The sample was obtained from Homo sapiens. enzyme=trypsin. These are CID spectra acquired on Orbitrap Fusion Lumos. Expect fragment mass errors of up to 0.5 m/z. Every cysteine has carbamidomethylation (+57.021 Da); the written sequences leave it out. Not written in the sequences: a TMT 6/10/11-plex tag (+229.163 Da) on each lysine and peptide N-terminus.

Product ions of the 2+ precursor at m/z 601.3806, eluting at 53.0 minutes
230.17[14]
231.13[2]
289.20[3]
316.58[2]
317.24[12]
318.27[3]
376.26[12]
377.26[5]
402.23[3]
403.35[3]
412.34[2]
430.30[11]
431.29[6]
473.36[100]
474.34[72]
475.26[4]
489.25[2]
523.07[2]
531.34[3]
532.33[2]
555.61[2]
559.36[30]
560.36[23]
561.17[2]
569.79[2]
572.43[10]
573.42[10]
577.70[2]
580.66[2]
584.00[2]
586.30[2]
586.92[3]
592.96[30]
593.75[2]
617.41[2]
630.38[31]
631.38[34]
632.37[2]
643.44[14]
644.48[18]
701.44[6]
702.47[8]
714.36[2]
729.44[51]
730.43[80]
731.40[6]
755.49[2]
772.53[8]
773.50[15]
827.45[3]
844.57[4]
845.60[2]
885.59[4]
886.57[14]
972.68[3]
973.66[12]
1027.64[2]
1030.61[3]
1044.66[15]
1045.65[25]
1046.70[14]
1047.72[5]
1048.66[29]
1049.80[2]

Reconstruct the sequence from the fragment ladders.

Precursor neutral mass is 1200.747 Da (m/z 601.3806, charge state 2+).

y ions in order from the C-terminus, measured from water plus a proton (19.018):
y1 376.26: +357.24 = K(+229.16)
y2 473.36: +97.10 = P
y3 572.43: +99.07 = V
y4 643.44: +71.01 = A
y5 772.53: +129.09 = E
y6 885.59: +113.06 = L/I
Subtracting the last y ion from MH+: 316.16 = S with the terminal +229.16

b ions: N-terminus first, starting mass one proton (1.007):
b1 317.24: +316.23 = S with the terminal +229.16
b2 430.30: +113.06 = L/I
b3 559.36: +129.06 = E
b4 630.38: +71.02 = A
b5 729.44: +99.06 = V
Step from the last b ion to MH+ less water: 454.30 = maybe K(+229.16) + P; order not shown

The peptide comes out as SLEAVPK, calculated mass 1200.748 Da. The masses do not tell L from I, so that choice is not read from the ladders.

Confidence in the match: secure
Annotation: y1 at 376.26; y2 at 473.36; y3 at 572.43; y4 at 643.44; y5 at 772.53; y6 at 885.59; b1 at 317.24; b2 at 430.30; b3 at 559.36; b4 at 630.38; b5 at 729.44; y5-NH3 at 755.49; a1 at 289.20; a2 at 402.23; a3 at 531.34; a5 at 701.44